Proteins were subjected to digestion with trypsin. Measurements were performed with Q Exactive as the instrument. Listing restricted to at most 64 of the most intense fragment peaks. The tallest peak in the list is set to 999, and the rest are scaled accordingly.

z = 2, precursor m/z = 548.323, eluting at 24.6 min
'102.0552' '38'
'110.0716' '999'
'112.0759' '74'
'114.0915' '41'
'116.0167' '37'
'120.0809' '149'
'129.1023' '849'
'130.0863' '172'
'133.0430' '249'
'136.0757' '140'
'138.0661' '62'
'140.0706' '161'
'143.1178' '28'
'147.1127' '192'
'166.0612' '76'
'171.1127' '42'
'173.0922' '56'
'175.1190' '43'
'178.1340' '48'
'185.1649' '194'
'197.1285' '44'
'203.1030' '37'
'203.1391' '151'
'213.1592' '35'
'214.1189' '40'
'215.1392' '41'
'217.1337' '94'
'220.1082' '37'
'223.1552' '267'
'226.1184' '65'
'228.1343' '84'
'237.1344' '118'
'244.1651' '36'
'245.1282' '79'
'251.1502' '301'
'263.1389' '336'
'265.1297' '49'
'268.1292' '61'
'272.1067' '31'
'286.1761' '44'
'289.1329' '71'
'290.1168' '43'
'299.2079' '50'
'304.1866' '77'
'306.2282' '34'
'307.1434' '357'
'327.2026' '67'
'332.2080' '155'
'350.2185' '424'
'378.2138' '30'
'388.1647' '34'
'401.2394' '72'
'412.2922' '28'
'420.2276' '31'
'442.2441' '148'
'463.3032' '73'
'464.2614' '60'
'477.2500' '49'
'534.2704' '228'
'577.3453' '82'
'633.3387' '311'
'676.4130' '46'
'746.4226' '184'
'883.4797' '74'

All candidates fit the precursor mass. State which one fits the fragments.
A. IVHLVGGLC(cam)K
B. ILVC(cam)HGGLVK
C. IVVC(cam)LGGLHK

Result: A, IVHLVGGLC(cam)K.

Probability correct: 0.99
Fragment matches: 110.0716 [imm. H], 129.1023 [y1-H2O], 130.0863 [y1-NH3], 133.0430 [imm. C(cam)], 143.1178 [GL-CO internal], 147.1127 [y1], 171.1127 [GL internal], 185.1649 [a2], 213.1592 [b2], 214.1189 [VGG internal], 223.1552 [HL-CO internal], 228.1343 [GGL internal], 237.1344 [VH internal], 251.1502 [HL internal], 289.1329 [y2-H2O], 290.1168 [y2-NH3], 307.1434 [y2], 327.2026 [LVGG internal], 332.2080 [b3-H2O], 350.2185 [b3], 388.1647 [GGLC(cam) internal], 420.2276 [y3], 442.2441 [y8^2], 463.3032 [b4], 477.2500 [y4], 534.2704 [y5], 633.3387 [y6], 676.4130 [b7], 746.4226 [y7], 883.4797 [y8]